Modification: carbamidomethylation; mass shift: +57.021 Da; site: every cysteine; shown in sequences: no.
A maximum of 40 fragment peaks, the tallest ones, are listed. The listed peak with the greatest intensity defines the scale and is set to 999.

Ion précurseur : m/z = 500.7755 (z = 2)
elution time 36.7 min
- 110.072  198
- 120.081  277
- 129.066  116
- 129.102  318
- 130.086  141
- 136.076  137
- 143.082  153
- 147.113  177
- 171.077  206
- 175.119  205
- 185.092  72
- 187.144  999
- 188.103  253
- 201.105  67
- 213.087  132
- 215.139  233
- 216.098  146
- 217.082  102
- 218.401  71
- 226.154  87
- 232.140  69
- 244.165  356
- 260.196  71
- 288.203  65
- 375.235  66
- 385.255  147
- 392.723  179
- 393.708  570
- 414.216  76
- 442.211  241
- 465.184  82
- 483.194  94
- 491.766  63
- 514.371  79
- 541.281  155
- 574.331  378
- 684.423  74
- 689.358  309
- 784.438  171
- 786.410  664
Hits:
1. TIPDAQSIR (secure, 99%)
Modified residues: none | Chemical formula: C42H73N13O15 | Calculated mass: 999.5349 Da | Precursor mass error: +1.5 ppm | Intensity explained: 52% | Bonds covered: 6 of 8 | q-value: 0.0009 | Organism: Phaffia rhodozyma
Peak labels: [(175.119, "y1"), (185.092, "PD-CO internal"), (187.144, "a2"), (188.103, "QS-CO internal"), (213.087, "PD internal"), (215.139, "b2"), (216.098, "QS internal"), (288.203, "y2"), (375.235, "y3"), (393.708, "y7^2"), (491.766, "parent-H2O^2"), (574.331, "y5"), (689.358, "y6"), (786.410, "y7")]

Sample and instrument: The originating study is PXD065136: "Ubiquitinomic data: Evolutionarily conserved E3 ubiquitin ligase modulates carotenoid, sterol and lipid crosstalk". Sample source (organism): Phaffia rhodozyma. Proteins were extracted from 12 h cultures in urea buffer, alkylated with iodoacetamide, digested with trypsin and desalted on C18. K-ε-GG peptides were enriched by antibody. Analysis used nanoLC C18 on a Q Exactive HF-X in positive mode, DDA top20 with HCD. Experimental condition: strain: CBS 6938; genotype: wild type; material: cells; time: 12 h culture; extract: K-ε-GG ubiquitin remnant peptide enrichment. Digested with trypsin. Note that the data were acquired on Q Exactive HF-X with HCD fragmentation.